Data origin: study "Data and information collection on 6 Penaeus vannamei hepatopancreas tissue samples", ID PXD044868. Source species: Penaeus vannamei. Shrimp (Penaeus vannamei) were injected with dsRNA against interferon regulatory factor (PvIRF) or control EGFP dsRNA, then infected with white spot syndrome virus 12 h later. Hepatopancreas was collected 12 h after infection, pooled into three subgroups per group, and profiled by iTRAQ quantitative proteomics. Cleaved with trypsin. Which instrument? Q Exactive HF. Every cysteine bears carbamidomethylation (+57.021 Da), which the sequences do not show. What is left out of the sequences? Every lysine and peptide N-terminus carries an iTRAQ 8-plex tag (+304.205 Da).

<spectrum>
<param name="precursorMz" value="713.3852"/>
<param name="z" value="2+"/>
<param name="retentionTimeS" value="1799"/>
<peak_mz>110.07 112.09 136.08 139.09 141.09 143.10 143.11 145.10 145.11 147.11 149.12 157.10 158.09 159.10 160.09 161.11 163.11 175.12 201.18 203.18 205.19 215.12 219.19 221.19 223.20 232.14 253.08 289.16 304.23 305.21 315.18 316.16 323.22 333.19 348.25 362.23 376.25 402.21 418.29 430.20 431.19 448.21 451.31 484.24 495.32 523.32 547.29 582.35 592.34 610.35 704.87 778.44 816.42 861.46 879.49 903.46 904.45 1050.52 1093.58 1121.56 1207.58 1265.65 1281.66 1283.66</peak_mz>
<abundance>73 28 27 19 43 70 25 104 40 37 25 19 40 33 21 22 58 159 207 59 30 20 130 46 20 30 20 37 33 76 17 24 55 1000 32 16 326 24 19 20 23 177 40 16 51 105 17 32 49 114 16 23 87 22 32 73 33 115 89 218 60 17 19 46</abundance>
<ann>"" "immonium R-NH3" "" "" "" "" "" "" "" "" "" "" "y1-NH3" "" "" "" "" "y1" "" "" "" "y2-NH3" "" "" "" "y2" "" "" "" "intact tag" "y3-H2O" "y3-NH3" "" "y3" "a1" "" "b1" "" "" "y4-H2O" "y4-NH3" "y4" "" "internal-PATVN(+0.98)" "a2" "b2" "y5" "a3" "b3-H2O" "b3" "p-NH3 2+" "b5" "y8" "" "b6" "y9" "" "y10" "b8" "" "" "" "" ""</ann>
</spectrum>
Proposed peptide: AFSPATVN(+0.98)TGR, near certain
Modifications: deamidation on N8
Elemental formula: C55[13C]7H100N17[15N]O20
Monoisotopic mass: 1424.7566 Da
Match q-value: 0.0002
Neutral mass: 1424.756 Da